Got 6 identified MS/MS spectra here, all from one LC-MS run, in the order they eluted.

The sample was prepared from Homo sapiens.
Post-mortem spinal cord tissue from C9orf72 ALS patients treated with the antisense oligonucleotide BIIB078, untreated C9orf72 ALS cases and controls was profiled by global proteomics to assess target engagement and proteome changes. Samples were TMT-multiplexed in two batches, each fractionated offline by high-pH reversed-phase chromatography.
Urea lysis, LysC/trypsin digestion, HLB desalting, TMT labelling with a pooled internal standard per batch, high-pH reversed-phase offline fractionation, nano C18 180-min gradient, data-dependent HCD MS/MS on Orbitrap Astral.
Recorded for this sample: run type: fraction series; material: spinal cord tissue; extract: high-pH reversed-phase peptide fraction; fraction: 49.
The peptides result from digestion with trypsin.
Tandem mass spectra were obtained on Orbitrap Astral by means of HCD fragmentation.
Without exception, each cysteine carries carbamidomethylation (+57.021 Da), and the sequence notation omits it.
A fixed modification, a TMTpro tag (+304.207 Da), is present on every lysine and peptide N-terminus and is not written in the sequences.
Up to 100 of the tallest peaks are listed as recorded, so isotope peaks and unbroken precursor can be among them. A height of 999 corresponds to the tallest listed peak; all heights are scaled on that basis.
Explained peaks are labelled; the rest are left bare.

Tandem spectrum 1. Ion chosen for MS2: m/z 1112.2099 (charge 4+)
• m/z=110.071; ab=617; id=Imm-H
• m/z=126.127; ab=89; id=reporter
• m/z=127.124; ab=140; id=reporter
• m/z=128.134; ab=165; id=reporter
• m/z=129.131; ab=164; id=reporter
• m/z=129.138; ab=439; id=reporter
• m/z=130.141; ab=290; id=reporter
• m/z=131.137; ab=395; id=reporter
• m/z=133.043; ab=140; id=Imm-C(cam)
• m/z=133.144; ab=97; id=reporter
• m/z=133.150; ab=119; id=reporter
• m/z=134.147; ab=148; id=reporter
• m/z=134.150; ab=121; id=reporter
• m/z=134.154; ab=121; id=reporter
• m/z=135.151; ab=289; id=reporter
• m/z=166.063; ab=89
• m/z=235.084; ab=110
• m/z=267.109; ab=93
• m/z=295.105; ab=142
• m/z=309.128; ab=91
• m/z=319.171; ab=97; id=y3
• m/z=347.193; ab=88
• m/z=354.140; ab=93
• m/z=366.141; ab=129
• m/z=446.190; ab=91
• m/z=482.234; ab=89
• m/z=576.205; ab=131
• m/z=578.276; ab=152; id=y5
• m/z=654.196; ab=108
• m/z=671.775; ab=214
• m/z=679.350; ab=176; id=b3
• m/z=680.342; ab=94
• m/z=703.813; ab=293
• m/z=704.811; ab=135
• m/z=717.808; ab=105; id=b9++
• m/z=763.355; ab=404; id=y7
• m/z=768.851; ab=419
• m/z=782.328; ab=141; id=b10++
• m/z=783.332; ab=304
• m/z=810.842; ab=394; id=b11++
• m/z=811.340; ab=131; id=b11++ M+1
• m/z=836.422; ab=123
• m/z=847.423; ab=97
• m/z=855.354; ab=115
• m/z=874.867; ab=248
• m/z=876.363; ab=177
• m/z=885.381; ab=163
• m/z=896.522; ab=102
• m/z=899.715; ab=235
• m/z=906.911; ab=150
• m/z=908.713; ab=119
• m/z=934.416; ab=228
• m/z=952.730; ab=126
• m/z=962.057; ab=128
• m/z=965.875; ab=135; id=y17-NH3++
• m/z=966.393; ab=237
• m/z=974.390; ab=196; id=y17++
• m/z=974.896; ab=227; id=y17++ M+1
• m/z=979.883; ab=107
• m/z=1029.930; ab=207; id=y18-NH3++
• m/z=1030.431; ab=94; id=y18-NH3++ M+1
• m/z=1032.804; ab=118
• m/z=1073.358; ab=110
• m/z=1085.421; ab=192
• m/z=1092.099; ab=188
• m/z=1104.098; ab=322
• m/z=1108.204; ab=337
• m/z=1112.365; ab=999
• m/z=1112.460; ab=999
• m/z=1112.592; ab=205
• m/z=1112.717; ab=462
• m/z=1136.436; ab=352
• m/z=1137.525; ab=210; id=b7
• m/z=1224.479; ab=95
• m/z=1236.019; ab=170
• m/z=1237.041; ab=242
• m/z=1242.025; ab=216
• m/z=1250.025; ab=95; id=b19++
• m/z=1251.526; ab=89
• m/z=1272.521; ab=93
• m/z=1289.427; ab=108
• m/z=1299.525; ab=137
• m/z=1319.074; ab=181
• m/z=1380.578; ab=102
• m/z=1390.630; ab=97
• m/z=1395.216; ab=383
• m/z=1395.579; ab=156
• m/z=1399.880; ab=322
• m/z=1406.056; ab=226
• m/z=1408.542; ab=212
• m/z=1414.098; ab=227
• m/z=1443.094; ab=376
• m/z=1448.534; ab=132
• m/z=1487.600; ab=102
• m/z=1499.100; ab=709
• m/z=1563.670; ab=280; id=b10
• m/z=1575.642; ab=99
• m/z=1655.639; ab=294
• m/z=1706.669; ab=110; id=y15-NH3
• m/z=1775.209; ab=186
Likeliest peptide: CVDGQCICHEGFTGLDCGQHSCPSDCNNLGQCVSGR - probable
Mods: only the fixed ones; Theoretical neutral mass: 4444.8189 Da

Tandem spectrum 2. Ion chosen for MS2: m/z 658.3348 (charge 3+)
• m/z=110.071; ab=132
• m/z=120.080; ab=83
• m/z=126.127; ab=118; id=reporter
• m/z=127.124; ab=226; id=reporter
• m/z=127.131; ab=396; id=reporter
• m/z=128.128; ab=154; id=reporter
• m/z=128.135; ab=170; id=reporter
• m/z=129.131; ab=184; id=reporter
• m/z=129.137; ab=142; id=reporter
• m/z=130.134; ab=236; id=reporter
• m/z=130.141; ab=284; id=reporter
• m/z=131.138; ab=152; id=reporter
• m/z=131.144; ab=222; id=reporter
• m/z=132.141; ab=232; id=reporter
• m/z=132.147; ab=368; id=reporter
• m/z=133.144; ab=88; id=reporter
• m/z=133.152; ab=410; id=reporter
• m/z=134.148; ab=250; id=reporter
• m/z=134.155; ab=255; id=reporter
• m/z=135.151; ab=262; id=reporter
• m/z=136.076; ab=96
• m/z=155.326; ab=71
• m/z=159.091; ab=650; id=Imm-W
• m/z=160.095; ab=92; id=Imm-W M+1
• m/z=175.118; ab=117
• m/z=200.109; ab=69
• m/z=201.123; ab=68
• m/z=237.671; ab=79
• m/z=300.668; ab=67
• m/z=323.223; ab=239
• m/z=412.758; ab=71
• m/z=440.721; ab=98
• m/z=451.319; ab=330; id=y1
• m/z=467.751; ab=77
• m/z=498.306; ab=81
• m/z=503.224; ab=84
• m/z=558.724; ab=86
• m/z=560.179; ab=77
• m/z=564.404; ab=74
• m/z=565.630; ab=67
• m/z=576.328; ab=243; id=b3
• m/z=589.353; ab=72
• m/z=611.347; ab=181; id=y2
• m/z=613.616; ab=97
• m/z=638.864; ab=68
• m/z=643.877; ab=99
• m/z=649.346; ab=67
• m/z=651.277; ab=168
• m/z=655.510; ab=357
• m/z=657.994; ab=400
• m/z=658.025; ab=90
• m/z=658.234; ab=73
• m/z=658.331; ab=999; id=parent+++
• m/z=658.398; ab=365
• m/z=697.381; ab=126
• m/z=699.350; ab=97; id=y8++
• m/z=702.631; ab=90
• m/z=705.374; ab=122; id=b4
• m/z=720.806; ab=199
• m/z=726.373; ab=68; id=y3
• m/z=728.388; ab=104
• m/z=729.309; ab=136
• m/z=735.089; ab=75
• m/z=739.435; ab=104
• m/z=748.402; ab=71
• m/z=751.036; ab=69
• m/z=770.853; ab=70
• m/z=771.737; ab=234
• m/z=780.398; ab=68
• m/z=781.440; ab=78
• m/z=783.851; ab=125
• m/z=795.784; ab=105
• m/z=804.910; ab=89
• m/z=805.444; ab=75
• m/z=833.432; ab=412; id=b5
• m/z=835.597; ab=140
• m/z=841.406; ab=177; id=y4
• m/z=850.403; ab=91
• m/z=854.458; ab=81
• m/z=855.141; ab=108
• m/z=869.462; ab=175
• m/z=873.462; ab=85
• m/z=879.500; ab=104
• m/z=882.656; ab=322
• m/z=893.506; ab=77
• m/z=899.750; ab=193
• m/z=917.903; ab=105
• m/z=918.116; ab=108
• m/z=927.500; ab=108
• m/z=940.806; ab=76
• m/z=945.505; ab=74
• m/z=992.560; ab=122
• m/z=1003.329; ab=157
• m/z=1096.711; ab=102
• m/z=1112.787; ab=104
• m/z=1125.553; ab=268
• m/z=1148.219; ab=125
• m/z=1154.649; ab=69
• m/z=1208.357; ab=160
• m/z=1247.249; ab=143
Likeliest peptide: EAAEQWLDDCK - secure
Mods: only the fixed ones; Theoretical neutral mass: 1971.9857 Da

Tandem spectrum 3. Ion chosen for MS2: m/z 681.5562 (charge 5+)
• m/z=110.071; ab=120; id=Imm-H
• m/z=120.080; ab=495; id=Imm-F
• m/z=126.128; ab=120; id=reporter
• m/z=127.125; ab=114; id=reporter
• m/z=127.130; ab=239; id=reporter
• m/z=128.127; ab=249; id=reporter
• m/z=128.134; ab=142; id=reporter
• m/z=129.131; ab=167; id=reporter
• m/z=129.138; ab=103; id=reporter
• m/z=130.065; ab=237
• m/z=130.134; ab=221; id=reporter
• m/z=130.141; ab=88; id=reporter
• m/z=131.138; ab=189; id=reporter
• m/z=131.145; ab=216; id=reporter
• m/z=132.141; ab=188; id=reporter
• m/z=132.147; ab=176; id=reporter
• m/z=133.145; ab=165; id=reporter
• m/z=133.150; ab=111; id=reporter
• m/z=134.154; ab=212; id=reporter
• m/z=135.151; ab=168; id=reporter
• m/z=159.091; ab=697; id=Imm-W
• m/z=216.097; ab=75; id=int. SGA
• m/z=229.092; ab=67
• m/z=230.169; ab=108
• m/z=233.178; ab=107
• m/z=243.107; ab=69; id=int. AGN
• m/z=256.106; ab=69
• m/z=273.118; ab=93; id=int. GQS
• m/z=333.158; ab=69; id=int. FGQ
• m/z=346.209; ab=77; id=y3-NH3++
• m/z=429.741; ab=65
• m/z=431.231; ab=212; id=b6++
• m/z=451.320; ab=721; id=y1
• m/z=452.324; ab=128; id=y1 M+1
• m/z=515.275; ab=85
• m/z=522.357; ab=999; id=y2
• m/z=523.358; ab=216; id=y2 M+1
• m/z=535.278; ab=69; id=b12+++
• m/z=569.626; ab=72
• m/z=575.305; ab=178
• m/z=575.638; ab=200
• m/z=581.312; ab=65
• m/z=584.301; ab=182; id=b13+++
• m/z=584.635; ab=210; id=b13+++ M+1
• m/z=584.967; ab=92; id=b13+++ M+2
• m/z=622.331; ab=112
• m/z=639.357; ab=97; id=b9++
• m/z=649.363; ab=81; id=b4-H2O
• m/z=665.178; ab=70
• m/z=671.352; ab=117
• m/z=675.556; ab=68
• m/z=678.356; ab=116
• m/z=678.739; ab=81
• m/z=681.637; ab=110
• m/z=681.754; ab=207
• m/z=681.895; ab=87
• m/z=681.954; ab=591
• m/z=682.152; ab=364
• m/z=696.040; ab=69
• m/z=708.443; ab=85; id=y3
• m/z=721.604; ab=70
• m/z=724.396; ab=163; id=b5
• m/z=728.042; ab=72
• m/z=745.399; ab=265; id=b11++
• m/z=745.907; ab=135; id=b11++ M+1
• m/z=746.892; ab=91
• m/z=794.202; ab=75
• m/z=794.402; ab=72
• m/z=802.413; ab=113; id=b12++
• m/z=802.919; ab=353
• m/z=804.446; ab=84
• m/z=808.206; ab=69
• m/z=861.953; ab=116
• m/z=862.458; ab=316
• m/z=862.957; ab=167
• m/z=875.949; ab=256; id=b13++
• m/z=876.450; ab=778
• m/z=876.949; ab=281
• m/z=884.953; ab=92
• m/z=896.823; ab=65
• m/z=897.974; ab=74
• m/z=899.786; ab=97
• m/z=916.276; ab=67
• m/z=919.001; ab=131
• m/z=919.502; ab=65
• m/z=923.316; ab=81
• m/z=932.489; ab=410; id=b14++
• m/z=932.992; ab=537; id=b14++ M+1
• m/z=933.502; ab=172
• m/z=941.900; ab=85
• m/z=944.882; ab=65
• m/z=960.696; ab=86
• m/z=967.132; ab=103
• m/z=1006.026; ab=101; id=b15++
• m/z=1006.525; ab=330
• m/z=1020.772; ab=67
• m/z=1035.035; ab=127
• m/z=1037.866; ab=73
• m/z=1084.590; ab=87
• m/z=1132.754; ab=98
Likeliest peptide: SGAFGHLFRPDNFIFGQSGAGNNWAK - probable
Mods: only the fixed ones; Theoretical neutral mass: 3402.7507 Da

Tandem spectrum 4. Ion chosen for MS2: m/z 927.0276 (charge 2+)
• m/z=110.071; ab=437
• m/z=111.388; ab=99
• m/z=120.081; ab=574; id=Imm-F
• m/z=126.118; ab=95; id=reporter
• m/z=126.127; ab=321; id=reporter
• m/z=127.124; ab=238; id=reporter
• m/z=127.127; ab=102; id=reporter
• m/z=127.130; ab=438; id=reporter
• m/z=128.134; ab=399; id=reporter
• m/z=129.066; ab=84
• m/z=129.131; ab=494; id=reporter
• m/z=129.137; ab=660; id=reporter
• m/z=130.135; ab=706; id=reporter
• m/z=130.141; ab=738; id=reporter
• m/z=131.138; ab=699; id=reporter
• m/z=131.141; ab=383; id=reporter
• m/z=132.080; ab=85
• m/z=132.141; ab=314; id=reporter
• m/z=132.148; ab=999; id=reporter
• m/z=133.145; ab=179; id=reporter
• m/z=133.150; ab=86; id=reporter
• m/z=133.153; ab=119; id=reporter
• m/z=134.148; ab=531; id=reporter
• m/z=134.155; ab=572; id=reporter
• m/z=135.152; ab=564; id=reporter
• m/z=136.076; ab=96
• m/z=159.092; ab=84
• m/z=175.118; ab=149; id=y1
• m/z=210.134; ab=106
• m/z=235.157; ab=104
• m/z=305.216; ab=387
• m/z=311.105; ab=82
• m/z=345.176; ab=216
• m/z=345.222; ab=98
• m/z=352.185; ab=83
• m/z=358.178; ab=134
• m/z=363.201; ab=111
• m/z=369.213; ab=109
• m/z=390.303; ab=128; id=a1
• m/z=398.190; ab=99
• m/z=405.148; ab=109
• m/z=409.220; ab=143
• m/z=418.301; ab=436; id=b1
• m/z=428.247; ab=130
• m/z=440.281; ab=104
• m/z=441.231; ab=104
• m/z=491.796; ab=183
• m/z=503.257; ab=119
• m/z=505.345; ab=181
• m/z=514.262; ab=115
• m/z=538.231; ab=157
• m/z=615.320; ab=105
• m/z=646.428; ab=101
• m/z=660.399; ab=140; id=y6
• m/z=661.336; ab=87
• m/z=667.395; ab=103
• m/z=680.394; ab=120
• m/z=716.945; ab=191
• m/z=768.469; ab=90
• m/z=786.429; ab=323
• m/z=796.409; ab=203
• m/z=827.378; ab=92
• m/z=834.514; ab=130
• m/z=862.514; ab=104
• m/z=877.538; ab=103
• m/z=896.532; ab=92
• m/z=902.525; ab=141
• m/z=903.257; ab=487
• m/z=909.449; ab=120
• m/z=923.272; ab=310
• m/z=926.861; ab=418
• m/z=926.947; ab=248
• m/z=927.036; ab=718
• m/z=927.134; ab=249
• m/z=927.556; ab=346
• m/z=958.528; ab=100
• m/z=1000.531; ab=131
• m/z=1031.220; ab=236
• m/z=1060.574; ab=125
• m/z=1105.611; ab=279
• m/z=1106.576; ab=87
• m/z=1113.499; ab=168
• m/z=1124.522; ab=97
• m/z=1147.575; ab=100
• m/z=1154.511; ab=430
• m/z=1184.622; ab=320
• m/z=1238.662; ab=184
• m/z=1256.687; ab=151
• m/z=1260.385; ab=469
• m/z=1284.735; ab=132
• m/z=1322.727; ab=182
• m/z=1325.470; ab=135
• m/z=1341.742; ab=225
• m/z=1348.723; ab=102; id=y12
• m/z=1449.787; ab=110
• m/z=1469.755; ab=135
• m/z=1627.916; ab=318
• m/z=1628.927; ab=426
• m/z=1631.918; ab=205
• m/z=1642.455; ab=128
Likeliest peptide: ISPM[Oxidation]LSPFISSVVR - probable
Mods: oxidation on M4; Theoretical neutral mass: 1852.0453 Da

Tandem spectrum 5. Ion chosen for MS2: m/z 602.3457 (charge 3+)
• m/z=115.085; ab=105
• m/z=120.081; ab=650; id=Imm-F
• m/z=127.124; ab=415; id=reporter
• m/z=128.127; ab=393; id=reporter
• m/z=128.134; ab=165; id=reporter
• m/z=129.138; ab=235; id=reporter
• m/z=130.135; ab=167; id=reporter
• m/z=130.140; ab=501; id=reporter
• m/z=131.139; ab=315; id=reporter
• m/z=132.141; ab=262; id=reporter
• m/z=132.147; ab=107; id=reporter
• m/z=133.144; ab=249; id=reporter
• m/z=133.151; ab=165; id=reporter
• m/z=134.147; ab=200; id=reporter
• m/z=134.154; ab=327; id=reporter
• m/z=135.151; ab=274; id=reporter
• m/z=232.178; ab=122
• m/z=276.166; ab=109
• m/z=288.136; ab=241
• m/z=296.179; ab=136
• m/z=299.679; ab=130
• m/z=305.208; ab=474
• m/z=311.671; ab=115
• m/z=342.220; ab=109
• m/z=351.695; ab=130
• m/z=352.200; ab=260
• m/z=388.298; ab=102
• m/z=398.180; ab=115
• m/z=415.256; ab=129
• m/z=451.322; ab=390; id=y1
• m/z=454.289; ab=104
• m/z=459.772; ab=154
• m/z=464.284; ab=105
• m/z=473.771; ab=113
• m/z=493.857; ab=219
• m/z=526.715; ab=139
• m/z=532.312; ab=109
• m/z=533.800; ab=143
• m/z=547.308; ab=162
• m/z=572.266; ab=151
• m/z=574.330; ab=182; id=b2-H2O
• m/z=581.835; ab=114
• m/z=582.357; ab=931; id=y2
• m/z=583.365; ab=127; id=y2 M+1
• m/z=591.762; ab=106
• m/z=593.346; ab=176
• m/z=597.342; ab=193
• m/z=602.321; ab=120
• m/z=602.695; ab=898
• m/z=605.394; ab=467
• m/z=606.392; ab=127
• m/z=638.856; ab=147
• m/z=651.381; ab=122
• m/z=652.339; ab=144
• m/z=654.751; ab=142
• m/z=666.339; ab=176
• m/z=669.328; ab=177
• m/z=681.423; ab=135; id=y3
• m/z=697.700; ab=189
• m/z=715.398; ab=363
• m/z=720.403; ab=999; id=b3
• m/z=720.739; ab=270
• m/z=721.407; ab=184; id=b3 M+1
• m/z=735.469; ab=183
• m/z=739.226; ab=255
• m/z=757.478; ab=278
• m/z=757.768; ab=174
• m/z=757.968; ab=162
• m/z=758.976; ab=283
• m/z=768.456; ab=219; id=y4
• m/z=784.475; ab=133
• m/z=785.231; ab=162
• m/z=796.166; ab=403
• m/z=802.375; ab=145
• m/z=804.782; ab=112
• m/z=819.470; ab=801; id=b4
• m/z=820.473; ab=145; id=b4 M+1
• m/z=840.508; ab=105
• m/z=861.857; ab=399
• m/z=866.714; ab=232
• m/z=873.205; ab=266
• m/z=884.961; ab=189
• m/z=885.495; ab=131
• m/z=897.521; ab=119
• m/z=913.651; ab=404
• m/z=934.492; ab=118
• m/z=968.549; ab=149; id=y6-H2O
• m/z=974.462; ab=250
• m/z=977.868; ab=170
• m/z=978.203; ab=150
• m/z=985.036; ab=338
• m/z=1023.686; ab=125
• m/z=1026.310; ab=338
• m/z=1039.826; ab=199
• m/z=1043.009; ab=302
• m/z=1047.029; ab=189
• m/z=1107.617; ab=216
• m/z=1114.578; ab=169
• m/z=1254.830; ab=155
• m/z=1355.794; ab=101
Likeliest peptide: WTQVFASVMK - secure
Mods: only the fixed ones; Theoretical neutral mass: 1804.0203 Da

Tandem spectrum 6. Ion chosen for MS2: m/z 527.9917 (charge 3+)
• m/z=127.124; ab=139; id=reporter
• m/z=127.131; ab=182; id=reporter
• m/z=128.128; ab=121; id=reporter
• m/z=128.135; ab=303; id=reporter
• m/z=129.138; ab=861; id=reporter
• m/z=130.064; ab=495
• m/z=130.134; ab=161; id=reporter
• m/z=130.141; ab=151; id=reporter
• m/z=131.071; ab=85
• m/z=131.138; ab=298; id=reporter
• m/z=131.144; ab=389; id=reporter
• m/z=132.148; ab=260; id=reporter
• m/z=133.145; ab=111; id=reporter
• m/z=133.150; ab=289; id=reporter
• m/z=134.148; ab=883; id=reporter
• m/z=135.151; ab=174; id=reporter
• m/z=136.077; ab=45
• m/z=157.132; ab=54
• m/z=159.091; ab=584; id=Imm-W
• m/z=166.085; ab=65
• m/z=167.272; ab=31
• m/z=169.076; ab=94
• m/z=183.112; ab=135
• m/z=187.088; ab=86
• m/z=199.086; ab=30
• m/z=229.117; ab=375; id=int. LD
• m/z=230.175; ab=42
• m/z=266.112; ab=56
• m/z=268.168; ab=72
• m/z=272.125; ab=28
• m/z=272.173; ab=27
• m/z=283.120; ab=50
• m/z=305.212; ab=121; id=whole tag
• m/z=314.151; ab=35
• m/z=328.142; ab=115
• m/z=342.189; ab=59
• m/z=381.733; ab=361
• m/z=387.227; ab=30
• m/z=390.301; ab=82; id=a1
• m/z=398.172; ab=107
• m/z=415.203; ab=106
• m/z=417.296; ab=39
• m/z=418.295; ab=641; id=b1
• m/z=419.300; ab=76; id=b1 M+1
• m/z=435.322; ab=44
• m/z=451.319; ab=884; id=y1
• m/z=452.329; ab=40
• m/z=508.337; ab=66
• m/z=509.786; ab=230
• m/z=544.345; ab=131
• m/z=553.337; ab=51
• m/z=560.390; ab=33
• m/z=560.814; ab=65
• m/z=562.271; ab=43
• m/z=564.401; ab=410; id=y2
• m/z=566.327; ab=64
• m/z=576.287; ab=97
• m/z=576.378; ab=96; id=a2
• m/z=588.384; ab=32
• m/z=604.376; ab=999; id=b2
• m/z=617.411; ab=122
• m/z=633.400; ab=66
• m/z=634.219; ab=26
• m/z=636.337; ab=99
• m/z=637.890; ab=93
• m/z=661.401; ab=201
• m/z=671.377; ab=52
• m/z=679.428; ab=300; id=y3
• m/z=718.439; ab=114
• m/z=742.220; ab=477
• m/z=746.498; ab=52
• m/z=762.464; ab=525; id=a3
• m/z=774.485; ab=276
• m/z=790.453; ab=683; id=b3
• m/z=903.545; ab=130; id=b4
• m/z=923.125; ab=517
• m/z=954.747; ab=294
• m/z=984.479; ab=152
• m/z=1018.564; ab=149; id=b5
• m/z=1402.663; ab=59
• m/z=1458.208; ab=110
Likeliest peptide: LWWLDLK - secure
Mods: only the fixed ones; Theoretical neutral mass: 1580.9576 Da